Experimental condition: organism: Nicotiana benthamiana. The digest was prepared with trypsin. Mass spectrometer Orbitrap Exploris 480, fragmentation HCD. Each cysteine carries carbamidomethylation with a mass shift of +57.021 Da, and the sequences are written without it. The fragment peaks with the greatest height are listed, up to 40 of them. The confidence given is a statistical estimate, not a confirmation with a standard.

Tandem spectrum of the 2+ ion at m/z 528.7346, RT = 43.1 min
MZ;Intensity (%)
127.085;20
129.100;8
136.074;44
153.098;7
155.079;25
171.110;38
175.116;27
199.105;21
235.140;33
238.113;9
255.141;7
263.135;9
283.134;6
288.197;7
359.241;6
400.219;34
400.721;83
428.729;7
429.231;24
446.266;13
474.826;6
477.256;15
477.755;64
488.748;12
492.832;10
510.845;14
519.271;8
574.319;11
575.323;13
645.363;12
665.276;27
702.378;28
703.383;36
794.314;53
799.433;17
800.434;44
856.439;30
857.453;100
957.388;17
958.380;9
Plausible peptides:
1. VYEGCCLR - 98%
Theoretical neutral mass: 1055.4528 Da
Mass error: +1.7 ppm
Explained intensity: 21%
Bonds covered: 4 of 7
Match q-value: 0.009
Ions assigned:
y1 +R 175.116
y2 +L 288.197
y5 +GCC 665.276
y6 +E 794.314
b2 +VY 263.135
a2 235.140
immonium Y 136.074